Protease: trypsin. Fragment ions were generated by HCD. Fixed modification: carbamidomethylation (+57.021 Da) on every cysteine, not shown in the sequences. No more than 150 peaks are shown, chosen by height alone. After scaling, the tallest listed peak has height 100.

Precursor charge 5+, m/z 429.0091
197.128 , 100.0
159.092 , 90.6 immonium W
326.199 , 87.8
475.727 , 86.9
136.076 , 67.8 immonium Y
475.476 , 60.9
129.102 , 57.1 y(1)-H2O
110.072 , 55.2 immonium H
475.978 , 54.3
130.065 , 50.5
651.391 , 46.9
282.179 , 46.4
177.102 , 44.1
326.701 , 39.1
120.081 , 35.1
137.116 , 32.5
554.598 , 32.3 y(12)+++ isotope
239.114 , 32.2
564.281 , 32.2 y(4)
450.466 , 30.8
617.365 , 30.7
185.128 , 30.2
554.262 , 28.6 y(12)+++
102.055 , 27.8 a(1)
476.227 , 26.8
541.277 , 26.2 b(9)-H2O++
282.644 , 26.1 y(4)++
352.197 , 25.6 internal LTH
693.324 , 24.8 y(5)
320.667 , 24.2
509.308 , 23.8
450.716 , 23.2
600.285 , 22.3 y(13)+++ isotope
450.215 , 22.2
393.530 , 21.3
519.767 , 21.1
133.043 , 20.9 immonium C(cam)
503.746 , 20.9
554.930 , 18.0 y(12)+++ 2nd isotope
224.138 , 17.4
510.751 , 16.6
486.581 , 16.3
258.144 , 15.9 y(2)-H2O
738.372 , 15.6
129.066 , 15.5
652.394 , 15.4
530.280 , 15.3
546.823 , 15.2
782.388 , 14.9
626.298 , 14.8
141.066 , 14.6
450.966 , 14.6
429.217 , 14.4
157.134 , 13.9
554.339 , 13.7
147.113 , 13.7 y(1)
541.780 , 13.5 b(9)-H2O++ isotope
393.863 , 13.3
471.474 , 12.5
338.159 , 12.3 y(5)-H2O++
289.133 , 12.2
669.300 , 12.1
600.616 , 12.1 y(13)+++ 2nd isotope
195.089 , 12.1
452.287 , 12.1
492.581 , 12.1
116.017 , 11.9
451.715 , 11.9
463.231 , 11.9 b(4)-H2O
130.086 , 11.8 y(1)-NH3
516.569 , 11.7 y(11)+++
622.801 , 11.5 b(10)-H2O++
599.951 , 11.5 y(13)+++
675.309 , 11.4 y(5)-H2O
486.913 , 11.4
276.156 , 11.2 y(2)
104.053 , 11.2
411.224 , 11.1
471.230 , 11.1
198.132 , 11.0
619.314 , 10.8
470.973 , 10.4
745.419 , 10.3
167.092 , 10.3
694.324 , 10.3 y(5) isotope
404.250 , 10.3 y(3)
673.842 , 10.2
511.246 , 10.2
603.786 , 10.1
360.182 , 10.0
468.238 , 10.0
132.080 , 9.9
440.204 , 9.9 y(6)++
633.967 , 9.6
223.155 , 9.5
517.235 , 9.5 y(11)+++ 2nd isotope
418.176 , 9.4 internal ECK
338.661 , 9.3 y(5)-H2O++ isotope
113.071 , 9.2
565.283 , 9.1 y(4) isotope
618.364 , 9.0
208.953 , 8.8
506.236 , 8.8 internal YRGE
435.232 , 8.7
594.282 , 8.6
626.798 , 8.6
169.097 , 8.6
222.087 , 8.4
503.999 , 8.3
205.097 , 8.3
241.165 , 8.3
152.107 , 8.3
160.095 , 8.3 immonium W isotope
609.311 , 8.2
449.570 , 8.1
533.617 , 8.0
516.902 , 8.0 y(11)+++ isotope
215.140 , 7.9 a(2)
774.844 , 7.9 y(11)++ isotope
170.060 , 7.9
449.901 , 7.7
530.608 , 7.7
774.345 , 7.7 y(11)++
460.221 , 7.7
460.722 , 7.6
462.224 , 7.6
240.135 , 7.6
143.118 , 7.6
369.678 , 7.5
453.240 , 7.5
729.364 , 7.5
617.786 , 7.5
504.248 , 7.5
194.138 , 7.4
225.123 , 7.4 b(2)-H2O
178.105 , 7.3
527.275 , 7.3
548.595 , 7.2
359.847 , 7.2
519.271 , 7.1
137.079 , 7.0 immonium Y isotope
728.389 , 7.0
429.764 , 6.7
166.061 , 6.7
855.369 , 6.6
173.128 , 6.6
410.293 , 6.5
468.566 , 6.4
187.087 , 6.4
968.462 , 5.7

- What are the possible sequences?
  ELTHIYRGEYWECKEK (0.99)